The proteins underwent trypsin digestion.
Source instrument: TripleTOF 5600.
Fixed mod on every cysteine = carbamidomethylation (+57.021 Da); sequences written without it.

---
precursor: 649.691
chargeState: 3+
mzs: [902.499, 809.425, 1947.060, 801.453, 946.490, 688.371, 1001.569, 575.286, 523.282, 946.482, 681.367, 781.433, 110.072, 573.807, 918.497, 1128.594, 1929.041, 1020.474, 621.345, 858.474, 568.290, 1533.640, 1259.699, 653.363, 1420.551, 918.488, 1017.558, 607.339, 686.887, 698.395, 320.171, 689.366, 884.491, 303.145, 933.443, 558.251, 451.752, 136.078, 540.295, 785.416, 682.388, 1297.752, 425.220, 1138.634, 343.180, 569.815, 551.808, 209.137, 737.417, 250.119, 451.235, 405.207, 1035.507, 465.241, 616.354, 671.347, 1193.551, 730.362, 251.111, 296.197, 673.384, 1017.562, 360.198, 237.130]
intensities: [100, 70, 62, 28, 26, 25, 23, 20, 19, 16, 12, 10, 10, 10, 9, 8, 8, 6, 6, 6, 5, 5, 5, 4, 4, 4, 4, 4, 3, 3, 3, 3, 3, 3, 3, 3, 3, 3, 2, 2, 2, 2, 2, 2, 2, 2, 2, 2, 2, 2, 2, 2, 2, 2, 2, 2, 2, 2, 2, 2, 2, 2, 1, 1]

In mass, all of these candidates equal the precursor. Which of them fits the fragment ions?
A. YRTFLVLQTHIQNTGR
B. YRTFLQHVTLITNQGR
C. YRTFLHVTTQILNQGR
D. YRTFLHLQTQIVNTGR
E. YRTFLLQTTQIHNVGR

Which one? B, YRTFLQHVTLITNQGR. A count of matched b and y ions gives 8 for A, 20 for B, 6 for C, 4 for D and 4 for E.

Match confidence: almost certain
Fragment annotation: 110.072 is immonium H; 136.078 is immonium Y; 303.145 is b2-NH3; 320.171 is b2; 360.198 is y3; 451.752 is y8 2+; 465.241 is b7-NH3 2+; 523.282 is b8 2+; 540.295 is a4; 568.290 is b4; 569.815 is y10 2+; 573.807 is b9 2+; 575.286 is y5; 621.345 is b10-H2O 2+; 671.347 is y6-NH3; 681.367 is b5; 686.887 is b11 2+; 688.371 is y6; 737.417 is b12 2+; 781.433 is a6; 785.416 is b13-H2O 2+; 801.453 is y7; 809.425 is b6; 858.474 is b14 2+; 884.491 is y8-H2O; 902.499 is y8; 918.488 is a7; 946.490 is b7; 1001.569 is y9; 1128.594 is b9-H2O; 1138.634 is y10; 1259.699 is b10; 1947.060 is p